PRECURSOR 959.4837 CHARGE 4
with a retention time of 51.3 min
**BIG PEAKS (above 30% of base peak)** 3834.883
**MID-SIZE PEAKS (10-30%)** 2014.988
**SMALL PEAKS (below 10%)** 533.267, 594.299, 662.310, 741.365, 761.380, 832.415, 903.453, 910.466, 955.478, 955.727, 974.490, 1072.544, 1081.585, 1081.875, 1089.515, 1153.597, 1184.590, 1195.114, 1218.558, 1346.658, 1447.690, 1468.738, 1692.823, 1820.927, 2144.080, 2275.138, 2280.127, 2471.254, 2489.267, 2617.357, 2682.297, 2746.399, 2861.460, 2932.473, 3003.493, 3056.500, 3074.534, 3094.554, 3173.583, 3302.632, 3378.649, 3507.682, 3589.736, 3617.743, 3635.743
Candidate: AKQEHFLEVASEVSHKPVEEITKEDAAAVESAEAR (confidence 99%)
Mods: none | Calculated mass: 3833.9072 Da | Precursor mass error: -0.4 ppm | Cleavages seen: 22 of 34 | Protein's organism: Sordaria macrospora | Precursor neutral mass: 3833.906 Da | Order taken from the database: A1-K2, L7-A10, S11-V13, P17-E20, S31-E33, A34-R35
Ion assignments: 533.267 [y(5)] | 594.299 [b(5)] | 662.310 [y(6)] | 741.365 [b(6)] | 761.380 [y(7)] | 832.415 [y(8)] | 903.453 [y(9)] | 974.490 [y(10)] | 1089.515 [y(11)] | 1153.597 [b(10)] | 1218.558 [y(12)] | 1346.658 [y(13)] | 1447.690 [y(14)] | 1468.738 [b(13)] | 1692.823 [b(15)] | 1820.927 [b(16)] | 2014.988 [y(19)] | 2275.138 [b(20)] | 2280.127 [y(21)] | 2471.254 [b(22)-H2O] | 2489.267 [b(22)] | 2617.357 [b(23)] | 2682.297 [y(25)] | 2746.399 [b(24)] | 2861.460 [b(25)] | 2932.473 [b(26)] | 3003.493 [b(27)] | 3056.500 [b(28)-H2O] | 3074.534 [b(28)] | 3094.554 [y(29)] | 3173.583 [b(29)] | 3302.632 [b(30)] | 3378.649 [y(31)] | 3507.682 [y(32)] | 3589.736 [b(33)] | 3617.743 [y(33)-H2O] | 3635.743 [y(33)]

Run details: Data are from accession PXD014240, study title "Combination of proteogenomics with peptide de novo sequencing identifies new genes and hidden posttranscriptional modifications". The sample was sourced from Sordaria macrospora. Experimental condition: strain: R19027 (wild type); genotype: wild type; genome: PRJNA391581; material: mycelium; time: 7 days; medium: BMM liquid medium; method: trypsin digestion, pH 8. The digest was prepared with trypsin.